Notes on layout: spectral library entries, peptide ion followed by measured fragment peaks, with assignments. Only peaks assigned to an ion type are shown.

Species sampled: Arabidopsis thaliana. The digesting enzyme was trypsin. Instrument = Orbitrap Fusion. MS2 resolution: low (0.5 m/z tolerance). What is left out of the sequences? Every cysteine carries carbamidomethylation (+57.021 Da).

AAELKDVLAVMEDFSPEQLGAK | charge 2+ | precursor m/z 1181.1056
    272.1/37 <b3>
    275.3/32 <y3>
    357.3/24 <a4>
    385.4/46 <b4>
    513.3/26 <b5>
    516.5/26 <y5>
    610.4/28 <b6-H2O>
    628.4/37 <b6>
    727.5/56 <b7>
    728.4/34 <b7 isotope>
    742.5/53 <y7>
    823.4/23 <b8-NH3>
    829.5/52 <y8>
    840.6/78 <b8>
    841.6/31 <b8 isotope>
    911.6/67 <b9>
    912.7/30 <b9 isotope>
    976.6/45 <y9>
    1010.7/96 <b10>
    1011.6/43 <b10 isotope>
    1045.8/27 <y19²⁺>
    1091.6/39 <y10>
    1220.9/57 <y11>
    1221.8/31 <y11 isotope>
    1351.7/100 <y12>
    1352.7/63 <y12 isotope>
    1450.8/82 <y13>
    1451.8/38 <y13 isotope>
    1522.0/55 <y14>
    1522.9/54 <y14 isotope>
Certainty: 99%